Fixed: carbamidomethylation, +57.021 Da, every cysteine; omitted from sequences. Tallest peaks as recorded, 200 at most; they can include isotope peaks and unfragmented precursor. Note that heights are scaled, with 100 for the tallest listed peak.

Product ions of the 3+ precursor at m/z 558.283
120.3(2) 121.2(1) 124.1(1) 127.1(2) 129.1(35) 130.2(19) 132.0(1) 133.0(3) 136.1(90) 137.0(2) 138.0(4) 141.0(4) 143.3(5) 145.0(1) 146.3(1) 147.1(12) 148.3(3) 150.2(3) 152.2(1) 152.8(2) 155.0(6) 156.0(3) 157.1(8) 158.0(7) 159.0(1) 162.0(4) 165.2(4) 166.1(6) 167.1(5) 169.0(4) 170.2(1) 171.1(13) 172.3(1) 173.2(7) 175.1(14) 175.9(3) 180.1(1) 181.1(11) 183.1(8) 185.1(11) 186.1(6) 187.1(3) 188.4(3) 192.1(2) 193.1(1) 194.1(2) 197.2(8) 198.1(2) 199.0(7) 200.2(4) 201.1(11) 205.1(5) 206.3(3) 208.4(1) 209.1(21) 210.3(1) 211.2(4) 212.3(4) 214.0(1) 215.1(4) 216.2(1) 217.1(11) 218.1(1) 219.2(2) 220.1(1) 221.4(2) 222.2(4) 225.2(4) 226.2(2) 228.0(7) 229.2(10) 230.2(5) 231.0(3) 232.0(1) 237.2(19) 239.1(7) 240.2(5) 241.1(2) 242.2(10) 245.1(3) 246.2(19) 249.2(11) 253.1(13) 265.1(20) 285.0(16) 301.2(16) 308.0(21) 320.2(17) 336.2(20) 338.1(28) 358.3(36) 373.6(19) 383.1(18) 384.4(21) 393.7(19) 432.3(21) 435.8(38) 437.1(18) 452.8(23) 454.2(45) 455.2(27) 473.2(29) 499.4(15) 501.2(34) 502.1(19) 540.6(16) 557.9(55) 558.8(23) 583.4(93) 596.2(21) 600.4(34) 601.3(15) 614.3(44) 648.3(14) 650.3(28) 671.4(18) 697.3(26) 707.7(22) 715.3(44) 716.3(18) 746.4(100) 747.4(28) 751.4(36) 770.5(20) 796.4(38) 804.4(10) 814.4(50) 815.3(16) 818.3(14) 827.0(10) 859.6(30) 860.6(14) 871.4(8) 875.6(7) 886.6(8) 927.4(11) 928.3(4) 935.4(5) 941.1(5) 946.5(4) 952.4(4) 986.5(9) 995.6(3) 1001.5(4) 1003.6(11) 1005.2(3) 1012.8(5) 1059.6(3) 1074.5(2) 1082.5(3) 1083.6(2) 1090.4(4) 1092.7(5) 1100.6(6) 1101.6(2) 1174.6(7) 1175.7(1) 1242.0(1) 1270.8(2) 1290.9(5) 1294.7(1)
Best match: TPYHDTVIYEAHVK
Match probability: 98%
Calculated monoisotopic mass: 1671.8257 Da
Intensity explained: 41%
Neutral mass: 1671.827 Da
Order not fixed by the main ion series: T1-P2, Y3-H4
Identified fragments:
mz,ion
129.1,y1-H2O
136.1,immonium Y
147.1,y1
171.1,a2
181.1,b2-H2O
199.0,b2
229.2,y2-NH3
246.2,y2
358.3,b6++
383.1,y3
454.2,y4
583.4,y5
596.2,b5-H2O
614.3,b5
697.3,b6-H2O
715.3,b6
716.3,b6 isotope
746.4,y6
747.4,y6 isotope
796.4,b7-H2O
814.4,b7
815.3,b7 isotope
859.6,y7
860.6,y7 isotope
927.4,b8
928.3,b8 isotope
1059.6,y9
1174.6,y10
1175.7,y10 isotope

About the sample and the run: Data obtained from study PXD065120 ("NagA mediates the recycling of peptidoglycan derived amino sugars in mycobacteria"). The sample under study is from Mycolicibacterium smegmatis. Recorded for this sample: material: whole cells; medium: Middlebrook 7H9; time: mid-exponential phase (OD600 0.8); genotype: nagA deletion mutant. For digestion, trypsin was used. Spectrometer: Orbitrap Fusion. Low-resolution MS/MS; allow 0.5 m/z on fragment masses.